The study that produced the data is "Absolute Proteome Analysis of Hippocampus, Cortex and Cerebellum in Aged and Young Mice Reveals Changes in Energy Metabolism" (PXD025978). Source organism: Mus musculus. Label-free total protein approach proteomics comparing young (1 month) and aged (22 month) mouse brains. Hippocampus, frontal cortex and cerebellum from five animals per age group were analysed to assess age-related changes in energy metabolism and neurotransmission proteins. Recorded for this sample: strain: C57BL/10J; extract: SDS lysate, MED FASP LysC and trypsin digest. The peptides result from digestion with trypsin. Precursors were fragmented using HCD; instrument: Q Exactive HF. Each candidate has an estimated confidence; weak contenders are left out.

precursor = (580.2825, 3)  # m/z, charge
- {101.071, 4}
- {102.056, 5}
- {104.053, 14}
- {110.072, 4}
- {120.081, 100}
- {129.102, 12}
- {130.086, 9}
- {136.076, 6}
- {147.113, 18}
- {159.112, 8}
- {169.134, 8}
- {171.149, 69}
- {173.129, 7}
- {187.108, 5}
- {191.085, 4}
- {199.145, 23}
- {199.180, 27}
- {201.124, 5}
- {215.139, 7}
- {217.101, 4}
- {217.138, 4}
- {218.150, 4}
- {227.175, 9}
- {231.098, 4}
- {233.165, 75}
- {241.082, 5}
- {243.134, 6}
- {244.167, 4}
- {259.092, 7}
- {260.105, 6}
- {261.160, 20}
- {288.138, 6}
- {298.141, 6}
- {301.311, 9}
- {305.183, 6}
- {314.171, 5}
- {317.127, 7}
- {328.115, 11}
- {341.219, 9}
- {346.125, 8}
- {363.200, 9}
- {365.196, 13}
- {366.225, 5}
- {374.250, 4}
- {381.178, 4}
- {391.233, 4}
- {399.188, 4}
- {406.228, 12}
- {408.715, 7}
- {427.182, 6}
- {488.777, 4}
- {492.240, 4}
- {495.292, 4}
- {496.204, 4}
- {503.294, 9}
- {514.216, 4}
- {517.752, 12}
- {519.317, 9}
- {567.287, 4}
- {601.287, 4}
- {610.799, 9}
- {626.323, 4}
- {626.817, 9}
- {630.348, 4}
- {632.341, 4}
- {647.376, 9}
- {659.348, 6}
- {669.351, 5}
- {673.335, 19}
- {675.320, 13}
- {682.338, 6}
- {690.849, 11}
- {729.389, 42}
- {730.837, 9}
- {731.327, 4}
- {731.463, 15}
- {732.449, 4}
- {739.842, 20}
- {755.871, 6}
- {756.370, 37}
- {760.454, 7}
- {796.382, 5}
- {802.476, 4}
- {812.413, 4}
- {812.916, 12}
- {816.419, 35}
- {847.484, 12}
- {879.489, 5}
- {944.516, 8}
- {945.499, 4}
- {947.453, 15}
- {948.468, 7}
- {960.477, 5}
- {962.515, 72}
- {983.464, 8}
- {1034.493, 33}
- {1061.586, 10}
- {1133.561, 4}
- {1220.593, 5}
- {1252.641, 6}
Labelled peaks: y1 at 147.113, y2 at 218.150, y3 at 374.250, y4 at 503.294, y5 at 632.341, y6 at 729.389, y6²⁺ at 365.196, y7 at 816.419, y7²⁺ at 408.715, y8 at 947.453, y9 at 1034.493, y9²⁺ at 517.752, y10 at 1133.561, y10²⁺ at 567.287, y11 at 1220.593, y11²⁺ at 610.799, y12²⁺ at 675.320, y13²⁺ at 739.842, y14²⁺ at 796.382, b2 at 261.160, y1-H2O at 129.102, y1-NH3 at 130.086, y2-NH3 at 201.124, y13-H2O²⁺ at 730.837, y13-NH3²⁺ at 731.327, a2 at 233.165, internal SV-CO at 159.112, internal SV at 187.108, internal LE-CO at 215.139, internal EE-CO at 231.098, internal EE-H2O at 241.082, internal LE at 243.134, internal EE at 259.092, internal EES-H2O at 328.115, internal EES at 346.125, immonium E at 102.056, immonium M at 104.053, immonium F at 120.081
Hits: {"FLEESVSMSPEERAK": "99%"}
Modified residues: none; Calculated monoisotopic mass: 1737.8244 Da; Precursor mass error: +0.8 ppm; Backbone bonds with an ion: 14 of 14; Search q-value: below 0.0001; Measured neutral mass: 1737.826 Da; Order not fixed by the main ion series: none